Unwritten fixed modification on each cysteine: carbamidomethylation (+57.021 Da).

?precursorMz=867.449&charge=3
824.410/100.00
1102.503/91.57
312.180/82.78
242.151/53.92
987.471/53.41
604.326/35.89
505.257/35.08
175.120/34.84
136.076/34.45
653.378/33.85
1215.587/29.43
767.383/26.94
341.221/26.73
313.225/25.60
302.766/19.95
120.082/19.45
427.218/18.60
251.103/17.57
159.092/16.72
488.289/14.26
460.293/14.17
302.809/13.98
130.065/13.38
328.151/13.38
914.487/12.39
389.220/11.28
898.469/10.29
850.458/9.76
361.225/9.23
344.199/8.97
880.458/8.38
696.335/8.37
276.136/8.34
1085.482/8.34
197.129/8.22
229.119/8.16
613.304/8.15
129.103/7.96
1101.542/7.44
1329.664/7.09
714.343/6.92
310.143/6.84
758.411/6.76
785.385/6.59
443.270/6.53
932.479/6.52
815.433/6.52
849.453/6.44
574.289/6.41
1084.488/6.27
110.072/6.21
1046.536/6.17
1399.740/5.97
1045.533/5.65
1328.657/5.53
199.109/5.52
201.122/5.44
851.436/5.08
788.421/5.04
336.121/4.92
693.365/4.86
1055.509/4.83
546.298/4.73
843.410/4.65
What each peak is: y1+ +R (175.120), y4+ +GCI (505.257), y5+ +V (604.326), y6+ +Y (767.383), y7+ +G (824.410), y8+ +Y (987.471), y9+ +N[Deamidated] (1102.503), y10+ +L (1215.587), b3+ +AGL (242.151), b4+ +V (341.221), b5+ +F (488.289), b8+ +PTE (815.433), y9-NH3+ (1085.482), a4+ (313.225), a5+ (460.293), internal-PT (199.109), internal-EV-CO (201.122), internal-EV (229.119), internal-PTE-H2O (310.143), internal-PTE (328.151), internal-N[Deamidated]YG (336.121), internal-VFP (344.199), internal-PTEV (427.218), internal-PTEVW (613.304), internal-PTEVWT (714.343), immonium F (120.082), immonium Y (136.076), immonium W (159.092)
Likeliest peptide: AGLVFPTEVWTALLN[Deamidated]YGYVGCIR
Match confidence: firm
Modifications: deamidation on N15; Formula: C122H182N28O33S; Intensity explained: 64%; Backbone bonds with an ion: 12 of 22; Precursor neutral mass: 2599.325 Da; Order not fixed by the main ion series: A1-L3, P6-E8, V9-L13, G20-I22

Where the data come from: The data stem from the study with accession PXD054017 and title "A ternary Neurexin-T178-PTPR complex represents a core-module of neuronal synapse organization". Species listed for the study: Mus musculus and Rattus norvegicus. For digestion, trypsin was used. Fragmentation type: HCD.